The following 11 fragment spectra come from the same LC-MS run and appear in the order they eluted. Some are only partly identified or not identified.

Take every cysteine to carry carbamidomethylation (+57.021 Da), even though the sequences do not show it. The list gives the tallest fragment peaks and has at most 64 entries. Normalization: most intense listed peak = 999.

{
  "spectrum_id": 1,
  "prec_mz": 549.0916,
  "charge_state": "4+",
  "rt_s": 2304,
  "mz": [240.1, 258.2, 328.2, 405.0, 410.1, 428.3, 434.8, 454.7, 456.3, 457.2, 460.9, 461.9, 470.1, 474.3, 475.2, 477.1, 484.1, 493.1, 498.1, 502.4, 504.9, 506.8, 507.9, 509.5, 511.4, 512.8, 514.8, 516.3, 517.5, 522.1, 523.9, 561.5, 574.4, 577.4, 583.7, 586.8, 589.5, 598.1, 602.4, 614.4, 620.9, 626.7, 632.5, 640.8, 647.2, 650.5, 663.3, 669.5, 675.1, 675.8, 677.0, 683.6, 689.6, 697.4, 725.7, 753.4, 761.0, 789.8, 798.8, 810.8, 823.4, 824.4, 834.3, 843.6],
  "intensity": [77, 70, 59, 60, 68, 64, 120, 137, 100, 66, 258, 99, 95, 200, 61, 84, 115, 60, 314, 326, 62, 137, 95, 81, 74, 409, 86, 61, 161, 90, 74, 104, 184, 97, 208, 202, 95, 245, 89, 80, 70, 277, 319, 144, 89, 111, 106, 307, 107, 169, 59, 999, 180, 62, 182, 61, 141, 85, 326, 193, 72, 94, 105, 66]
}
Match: AVEKVAPGAAKVTKAAVKAGAKK
Confidence: high
Close rivals: none found
Labelled peaks: y(7)-H2O or b(22)^3+ at 683.6, y(17)^2+ at 798.8, y(20)^3+ at 632.5, y(5) at 474.3, b(14)^2+ at 675.8, y(13)^2+ at 650.5, y(18)^2+ at 834.3, b(12)^2+ at 561.5, y(5)-H2O at 456.3, y(6) at 602.4, b(9) at 823.4, y(2)-NH3 at 258.2, y(9) at 843.6, b(4) at 428.3, y(5) isotope at 475.2, y(3)-H2O at 328.2

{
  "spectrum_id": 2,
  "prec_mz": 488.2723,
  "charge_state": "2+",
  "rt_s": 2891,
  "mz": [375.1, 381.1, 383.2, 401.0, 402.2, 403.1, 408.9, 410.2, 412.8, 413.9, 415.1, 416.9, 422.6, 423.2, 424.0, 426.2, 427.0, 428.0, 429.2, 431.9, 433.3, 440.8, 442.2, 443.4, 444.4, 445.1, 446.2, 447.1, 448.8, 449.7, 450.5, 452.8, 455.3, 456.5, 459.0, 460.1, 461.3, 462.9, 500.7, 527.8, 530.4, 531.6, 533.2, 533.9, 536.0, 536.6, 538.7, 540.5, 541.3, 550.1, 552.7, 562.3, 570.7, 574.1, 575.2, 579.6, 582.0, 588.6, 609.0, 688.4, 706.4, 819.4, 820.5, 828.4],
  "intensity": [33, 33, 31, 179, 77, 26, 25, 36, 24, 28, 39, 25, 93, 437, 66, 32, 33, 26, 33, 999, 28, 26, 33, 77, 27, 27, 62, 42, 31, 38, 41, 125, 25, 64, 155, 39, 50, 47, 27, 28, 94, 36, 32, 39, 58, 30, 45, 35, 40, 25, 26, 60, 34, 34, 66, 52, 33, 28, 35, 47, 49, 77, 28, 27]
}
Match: RPFESARL
Confidence: moderate
Close rivals: none found
Labelled peaks: b(3) at 401.0, b(4) at 530.4, b(7)^2+ at 422.6, y(7) at 819.4, y(4) at 446.2, b(4) isotope at 531.6, b(3)-H2O at 383.2, y(7) isotope at 820.5

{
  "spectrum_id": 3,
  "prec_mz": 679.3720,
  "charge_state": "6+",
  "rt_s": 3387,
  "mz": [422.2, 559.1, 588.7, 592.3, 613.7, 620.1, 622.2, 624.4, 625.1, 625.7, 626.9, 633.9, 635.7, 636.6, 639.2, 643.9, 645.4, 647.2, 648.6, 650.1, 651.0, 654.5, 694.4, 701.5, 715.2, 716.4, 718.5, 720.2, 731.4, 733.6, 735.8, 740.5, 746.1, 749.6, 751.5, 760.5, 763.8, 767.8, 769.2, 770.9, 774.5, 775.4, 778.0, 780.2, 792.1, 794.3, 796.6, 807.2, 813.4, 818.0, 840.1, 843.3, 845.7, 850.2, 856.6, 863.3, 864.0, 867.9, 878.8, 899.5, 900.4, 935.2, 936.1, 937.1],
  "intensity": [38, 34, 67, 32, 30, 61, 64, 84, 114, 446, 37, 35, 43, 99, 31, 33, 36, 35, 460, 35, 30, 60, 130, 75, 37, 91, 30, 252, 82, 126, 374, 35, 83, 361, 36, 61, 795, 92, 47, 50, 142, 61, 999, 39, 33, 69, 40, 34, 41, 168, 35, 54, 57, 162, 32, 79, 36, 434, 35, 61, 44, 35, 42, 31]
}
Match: DAAAFKAESLKHTQRKLTAEERKERFNAKVIEAGRA at M+1
Confidence: low
Close rivals: DAAAFKAESLKHTQRKLTAEERKERFN[+0.9840]AKVIEAGRA (very low)
The 1 Da shift has two readings: isotope or deamidation.
Labelled peaks (top candidate): y(20)^3+ at 763.8

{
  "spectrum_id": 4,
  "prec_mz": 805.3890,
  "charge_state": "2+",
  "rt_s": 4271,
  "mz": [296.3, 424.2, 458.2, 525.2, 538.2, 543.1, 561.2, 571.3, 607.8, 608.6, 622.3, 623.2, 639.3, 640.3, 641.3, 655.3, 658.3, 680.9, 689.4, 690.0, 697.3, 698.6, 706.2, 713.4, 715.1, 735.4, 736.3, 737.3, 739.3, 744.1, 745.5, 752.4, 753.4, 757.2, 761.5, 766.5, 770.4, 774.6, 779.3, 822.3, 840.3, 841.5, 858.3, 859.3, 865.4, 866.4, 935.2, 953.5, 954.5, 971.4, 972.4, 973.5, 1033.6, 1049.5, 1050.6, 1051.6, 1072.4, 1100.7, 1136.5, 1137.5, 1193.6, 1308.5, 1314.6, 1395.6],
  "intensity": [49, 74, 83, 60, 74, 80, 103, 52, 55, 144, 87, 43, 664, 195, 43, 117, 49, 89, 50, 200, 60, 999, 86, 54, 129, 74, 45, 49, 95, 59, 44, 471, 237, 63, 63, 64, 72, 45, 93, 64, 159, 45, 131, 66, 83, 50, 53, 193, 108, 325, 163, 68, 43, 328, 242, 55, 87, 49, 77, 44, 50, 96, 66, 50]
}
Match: DVSN[+0.9840]GSPSIITNKNY
Confidence: very high
Close rivals: none found
Labelled peaks: y(13)^2+ at 698.6, y(5) at 639.3, y(6) at 752.4, y(9) at 1049.5, b(10) at 971.4, y(9) isotope at 1050.6, y(6) isotope at 753.4, y(5) isotope at 640.3, b(10)-H2O at 953.5, b(10) isotope at 972.4, b(9)-H2O at 840.3, b(9) at 858.3, y(12)^2+ at 655.3, b(10)-H2O isotope at 954.5, b(6) at 561.2, y(12) at 1308.5, y(5)-NH3 at 622.3, b(11) at 1072.4, y(7) at 865.4, b(6)-H2O at 543.1, y(10) at 1136.5, y(6)-NH3 at 735.4, y(4) at 538.2, y(3) at 424.2, b(9) isotope at 859.3, b(13) at 1314.6, y(9)^2+ at 525.2, y(7) isotope at 866.4, y(13) at 1395.6, y(11) at 1193.6, b(7) at 658.3, b(9)-H2O isotope at 841.5, y(6)-NH3 isotope at 736.3, y(10) isotope at 1137.5, y(5)-NH3 isotope at 623.2

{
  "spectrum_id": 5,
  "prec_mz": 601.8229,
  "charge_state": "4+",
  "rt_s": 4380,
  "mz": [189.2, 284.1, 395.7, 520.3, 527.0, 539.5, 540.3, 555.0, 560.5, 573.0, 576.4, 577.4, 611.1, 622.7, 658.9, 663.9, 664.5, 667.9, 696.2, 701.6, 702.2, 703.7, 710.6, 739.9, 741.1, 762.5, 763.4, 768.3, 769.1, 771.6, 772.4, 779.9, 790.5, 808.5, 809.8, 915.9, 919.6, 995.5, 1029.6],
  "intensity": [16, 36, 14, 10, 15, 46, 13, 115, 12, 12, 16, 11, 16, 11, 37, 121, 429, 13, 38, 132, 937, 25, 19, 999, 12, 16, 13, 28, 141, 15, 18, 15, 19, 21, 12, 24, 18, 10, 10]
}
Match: TSIICTIGPKSNNVETLCKLR
Confidence: very high
Close rivals: none found
Labelled peaks: y(19)^3+ at 739.9, y(18)^3+ at 701.6, y(17)^3+ or b(18)^3+ at 663.9, y(14)^3+ at 539.5, b(3)-H2O at 284.1, y(16)^2+ at 915.9

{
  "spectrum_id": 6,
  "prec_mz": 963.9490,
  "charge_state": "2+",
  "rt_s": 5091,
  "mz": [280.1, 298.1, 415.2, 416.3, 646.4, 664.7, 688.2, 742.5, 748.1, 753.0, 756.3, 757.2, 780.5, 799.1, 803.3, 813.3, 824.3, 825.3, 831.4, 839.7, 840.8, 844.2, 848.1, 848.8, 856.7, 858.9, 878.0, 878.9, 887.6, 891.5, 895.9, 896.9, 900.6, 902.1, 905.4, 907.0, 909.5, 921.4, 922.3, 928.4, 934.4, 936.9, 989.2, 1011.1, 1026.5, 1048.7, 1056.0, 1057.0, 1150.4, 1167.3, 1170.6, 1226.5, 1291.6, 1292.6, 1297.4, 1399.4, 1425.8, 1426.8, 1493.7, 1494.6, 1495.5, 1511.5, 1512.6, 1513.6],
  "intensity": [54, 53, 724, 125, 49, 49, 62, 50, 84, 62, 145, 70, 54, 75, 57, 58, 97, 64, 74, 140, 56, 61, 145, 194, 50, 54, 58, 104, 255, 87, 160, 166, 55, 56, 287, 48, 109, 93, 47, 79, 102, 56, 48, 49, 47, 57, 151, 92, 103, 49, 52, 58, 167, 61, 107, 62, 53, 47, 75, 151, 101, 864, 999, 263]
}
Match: DVASKYCDSGSNNIPSLV at M+1
Confidence: high
Close rivals: none found
Labelled peaks: b(14) isotope at 1512.6, b(14) at 1511.5, y(4) at 415.2, y(17)-H2O^2+ at 896.9, b(14)-NH3 at 1494.6, y(7) at 756.3, y(4) isotope at 416.3, b(14)-NH3 isotope at 1495.5, b(7) at 824.3, b(8)-H2O at 921.4, b(14)-H2O at 1493.7, y(7) isotope at 757.2, y(9) at 900.6, y(13) at 1425.8, b(6)-H2O at 646.4, y(13) isotope at 1426.8, b(9) at 1026.5

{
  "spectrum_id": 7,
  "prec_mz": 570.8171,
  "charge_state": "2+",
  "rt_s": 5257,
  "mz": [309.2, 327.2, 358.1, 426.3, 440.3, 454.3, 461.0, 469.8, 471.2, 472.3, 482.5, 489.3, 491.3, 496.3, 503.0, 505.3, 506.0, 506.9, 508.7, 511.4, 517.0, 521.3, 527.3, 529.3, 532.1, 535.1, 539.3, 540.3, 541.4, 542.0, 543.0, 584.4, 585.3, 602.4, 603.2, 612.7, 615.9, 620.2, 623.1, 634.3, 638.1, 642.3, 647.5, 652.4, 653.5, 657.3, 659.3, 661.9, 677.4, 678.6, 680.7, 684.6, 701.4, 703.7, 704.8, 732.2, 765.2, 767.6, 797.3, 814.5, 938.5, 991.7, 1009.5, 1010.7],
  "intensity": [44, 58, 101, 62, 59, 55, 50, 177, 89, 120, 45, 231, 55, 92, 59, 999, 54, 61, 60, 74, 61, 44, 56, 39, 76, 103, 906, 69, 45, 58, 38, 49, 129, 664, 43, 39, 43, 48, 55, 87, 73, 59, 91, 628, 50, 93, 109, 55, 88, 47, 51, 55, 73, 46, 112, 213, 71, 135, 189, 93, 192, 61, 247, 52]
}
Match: [+26.0157]-DGKLVIDGNAI
Confidence: moderate
Close rivals: none found
Labelled peaks: b(10)^2+ at 505.3, b(5) at 539.3, y(6) at 602.4, b(6) at 652.4, b(10) at 1009.5, y(5) at 489.3, b(9) at 938.5, b(9)^2+ at 469.8, b(7) at 767.6, y(6)-NH3 at 585.3, y(5)-NH3 at 472.3, y(8) at 814.5, b(6)-H2O at 634.3, y(7) at 701.4, b(5) isotope at 540.3, b(4) at 440.3, b(3) at 327.2, b(10) isotope at 1010.7, b(6) isotope at 653.5, y(6)-H2O at 584.4, b(5)-H2O at 521.3, b(3)-H2O at 309.2, y(6) isotope at 603.2

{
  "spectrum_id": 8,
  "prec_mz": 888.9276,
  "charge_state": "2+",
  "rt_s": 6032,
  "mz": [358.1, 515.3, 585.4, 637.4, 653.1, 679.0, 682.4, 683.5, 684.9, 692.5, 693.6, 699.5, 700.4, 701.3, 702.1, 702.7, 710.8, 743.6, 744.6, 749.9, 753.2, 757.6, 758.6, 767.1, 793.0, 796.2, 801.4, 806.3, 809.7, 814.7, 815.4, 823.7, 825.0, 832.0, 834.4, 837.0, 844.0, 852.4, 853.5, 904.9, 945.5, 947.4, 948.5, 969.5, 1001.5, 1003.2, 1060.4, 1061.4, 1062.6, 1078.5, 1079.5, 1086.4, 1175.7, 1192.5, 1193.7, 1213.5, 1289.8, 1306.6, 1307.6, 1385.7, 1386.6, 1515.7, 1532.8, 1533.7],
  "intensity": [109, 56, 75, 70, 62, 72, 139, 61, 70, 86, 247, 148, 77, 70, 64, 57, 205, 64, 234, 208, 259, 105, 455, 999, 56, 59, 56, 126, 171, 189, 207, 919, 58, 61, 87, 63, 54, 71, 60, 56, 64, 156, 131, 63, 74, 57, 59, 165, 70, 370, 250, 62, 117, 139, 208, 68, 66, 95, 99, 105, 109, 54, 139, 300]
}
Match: DEILNNPECKN[+0.9840]GFIL
Confidence: high
Close rivals: none found
Labelled peaks: y(13)^2+ or b(13)^2+ at 767.1, b(14)^2+ at 823.7, y(9) at 1078.5, y(9) isotope at 1079.5, b(12)^2+ at 693.6, y(9)-NH3 at 1061.4, b(6) at 699.5, y(10) at 1192.5, b(6)-NH3 at 682.4, y(13) at 1532.8, b(12) isotope at 1386.6, b(3) at 358.1, b(12) at 1385.7, y(11) at 1306.6, y(7)-H2O at 834.4, y(6) at 692.5, b(6) isotope at 700.4, b(5) at 585.4, y(7) at 852.4, y(9)-NH3 isotope at 1062.6, b(10) at 1213.5, b(6)-NH3 isotope at 683.5, y(9)-H2O at 1060.4

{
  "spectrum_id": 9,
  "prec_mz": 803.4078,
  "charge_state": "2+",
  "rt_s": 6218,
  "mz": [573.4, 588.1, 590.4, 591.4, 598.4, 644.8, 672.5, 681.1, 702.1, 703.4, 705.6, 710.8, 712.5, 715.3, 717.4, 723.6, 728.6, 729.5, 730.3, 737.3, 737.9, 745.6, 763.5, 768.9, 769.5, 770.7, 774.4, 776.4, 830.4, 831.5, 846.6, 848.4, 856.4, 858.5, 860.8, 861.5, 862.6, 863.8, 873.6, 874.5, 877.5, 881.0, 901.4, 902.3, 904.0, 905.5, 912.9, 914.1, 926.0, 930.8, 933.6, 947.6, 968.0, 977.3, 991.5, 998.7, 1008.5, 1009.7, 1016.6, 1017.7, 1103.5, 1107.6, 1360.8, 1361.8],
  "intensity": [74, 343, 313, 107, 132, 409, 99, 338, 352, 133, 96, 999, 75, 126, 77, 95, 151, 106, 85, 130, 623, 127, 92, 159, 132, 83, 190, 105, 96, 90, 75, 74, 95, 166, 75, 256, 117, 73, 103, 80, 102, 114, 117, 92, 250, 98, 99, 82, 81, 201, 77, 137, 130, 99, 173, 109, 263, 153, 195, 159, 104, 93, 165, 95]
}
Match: DAPSQVFSAISKQ[+0.9840]LN
Confidence: high
Close rivals: none found
Labelled peaks: y(13)^2+ at 710.8, b(13)^2+ at 681.1, y(5) at 590.4, y(9) at 1008.5, y(8) at 861.5, b(10) at 1016.6, y(7) at 774.4, b(13) at 1360.8, b(10) isotope at 1017.7, y(9) isotope at 1009.7, y(6) at 703.4, b(6) at 598.4, y(8) isotope at 862.6, y(5) isotope at 591.4, b(11) at 1103.5, b(13) isotope at 1361.8, y(10) at 1107.6, a(7) at 717.4, y(5)-NH3 at 573.4

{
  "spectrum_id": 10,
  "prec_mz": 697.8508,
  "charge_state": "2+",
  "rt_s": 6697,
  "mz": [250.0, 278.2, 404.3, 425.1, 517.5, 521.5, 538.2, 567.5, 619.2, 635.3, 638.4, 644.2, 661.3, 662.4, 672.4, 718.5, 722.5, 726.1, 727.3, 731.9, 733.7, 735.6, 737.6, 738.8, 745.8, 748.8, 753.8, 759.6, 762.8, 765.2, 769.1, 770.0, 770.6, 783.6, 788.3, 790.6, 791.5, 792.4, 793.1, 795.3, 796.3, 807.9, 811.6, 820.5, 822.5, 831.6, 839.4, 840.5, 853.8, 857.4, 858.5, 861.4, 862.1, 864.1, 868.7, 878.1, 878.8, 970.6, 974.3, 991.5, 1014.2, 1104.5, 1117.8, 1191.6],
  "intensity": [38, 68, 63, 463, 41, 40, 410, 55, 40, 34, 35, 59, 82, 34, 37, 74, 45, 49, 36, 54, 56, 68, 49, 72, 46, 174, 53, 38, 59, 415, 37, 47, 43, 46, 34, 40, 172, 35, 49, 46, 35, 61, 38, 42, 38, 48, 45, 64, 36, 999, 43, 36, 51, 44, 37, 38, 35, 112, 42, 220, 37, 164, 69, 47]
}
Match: NYFLPENIISNA
Confidence: very high
Close rivals: none found
Labelled peaks: y(8) at 857.4, b(3) at 425.1, b(4) at 538.2, b(8) at 991.5, b(9) at 1104.5, y(9) at 970.6, b(2) at 278.2, y(4) at 404.3, b(10) at 1191.6, y(8)-H2O at 839.4, y(8) isotope at 858.5, y(5) at 517.5, b(7)-NH3 at 861.4, b(5) at 635.3

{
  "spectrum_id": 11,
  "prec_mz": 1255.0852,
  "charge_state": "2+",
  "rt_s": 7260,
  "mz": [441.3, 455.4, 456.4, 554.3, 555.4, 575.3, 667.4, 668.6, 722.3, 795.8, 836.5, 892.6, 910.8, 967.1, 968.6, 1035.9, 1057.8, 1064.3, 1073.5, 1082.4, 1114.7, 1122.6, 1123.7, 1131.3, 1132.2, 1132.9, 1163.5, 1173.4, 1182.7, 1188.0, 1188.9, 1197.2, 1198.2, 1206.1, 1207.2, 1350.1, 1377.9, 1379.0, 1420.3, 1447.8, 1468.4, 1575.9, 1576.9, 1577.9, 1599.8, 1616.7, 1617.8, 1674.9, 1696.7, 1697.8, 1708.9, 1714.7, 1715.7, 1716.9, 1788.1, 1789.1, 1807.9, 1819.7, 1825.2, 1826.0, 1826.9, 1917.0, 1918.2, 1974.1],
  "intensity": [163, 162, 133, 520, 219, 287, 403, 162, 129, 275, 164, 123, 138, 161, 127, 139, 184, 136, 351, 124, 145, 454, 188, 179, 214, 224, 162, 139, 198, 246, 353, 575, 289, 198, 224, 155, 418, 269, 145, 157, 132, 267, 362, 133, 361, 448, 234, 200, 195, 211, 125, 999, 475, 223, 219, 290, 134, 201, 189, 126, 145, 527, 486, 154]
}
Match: DLIIVLQPLKEDS[+79.9663]ENEGGTETE
Confidence: high
Close rivals: none found
Labelled peaks: y(15) at 1714.7, b(16) at 1917.0, b(5) at 554.3, b(16) isotope at 1918.2, y(15) isotope at 1715.7, y(15)-H3PO4 at 1616.7, b(12) at 1377.9, b(6) at 667.4, b(15) isotope at 1789.1, y(6)-H2O at 575.3, b(12) isotope at 1379.0, b(14)-H3PO4 at 1575.9, y(15)-H3PO4 isotope at 1617.8, b(5) isotope at 555.4, b(15) at 1788.1, y(15)-H2O isotope at 1697.8, precursor-H3PO4^2+ at 1206.1, y(15)-H2O at 1696.7, b(20)^2+ at 1131.3, y(8) at 836.5, b(4) at 455.4, b(6) isotope at 668.6, b(18)-H3PO4^2+ at 967.1, b(17) at 1974.1, y(7) at 722.3, b(20)-H3PO4^2+ at 1082.4, b(8) at 892.6

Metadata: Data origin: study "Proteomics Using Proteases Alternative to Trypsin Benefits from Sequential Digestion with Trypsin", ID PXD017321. The material is from Schizosaccharomyces pombe OY26. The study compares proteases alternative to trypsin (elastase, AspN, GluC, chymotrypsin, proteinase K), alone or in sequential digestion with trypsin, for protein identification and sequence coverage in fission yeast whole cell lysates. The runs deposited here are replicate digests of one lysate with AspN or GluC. Recorded for this sample: strain: oy26; material: whole cell lysate; extract: in-gel digest with AspN. For digestion, Asp-N was used. The instrument was LTQ Orbitrap Elite, and the fragmentation method was CID. The fragment scans are low resolution (about ±0.5 m/z).